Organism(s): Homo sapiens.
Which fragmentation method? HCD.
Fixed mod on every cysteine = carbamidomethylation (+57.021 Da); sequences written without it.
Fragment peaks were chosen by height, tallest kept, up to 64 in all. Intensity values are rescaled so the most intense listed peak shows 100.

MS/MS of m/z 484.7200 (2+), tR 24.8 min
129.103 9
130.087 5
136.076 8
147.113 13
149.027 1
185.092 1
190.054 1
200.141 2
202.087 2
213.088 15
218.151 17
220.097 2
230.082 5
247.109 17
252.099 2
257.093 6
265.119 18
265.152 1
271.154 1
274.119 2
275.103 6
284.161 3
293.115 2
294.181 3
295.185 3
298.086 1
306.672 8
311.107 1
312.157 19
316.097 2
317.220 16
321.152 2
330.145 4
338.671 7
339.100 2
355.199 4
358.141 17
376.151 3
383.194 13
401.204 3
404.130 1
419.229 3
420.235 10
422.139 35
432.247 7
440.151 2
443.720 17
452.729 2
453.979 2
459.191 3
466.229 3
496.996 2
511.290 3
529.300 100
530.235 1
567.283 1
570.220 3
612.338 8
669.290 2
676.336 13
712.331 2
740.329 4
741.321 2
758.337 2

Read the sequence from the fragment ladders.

The precursor at m/z 484.7200, charge 2+, has a neutral mass of 967.425 Da.

The y-ion series, read from the C-terminus, with a start of 19.018 (water plus a proton):
y1 147.113: +128.095 = K
y2 218.151: +71.038 = A
y3 317.220: +99.069 = V
y4 432.247: +115.027 = D
y5 529.300: +97.053 = P
y6 676.336: +147.036 = M(+15.99)
Last y ion to whole peptide (MH+): 292.10 = maybe E + Y; order not shown

b series (read from the N-terminus; start 1.007, a proton):
b2 293.115: +292.108 = maybe E + Y; order not shown
b3 440.151: +147.036 = M(+15.99)

These singly charged ions give only part of the sequence: [292.108]M(+15.99)PDVAK.

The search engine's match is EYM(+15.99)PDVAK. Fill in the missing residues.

EY weighs 292.106, for the gap of 292.108.
Whole peptide: calculated 967.432 Da, measured 967.425.

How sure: fairly confident
Labelled peaks: 129.103 = y1-H2O; 130.087 = y1-NH3; 136.076 = Imm-Y; 147.113 = y1; 185.092 = int PD-CO; 200.141 = y2-H2O; 213.088 = int PD; 218.151 = y2; 265.119 = a2; 265.152 = y5^2; 275.103 = b2-H2O; 293.115 = b2; 306.672 = y6-CH4SO^2; 311.107 = int YM(+15.99); 312.157 = int PDV; 317.220 = y3; 338.671 = y6^2; 376.151 = b3-CH4SO; 383.194 = int PDVA; 422.139 = b3-H2O; 432.247 = y4; 440.151 = b3; 452.729 = prec-CH4SO^2; 459.191 = int M(+15.99)PDV; 511.290 = y5-H2O; 529.300 = y5; 612.338 = y6-CH4SO; 676.336 = y6; 758.337 = b7-CH4SO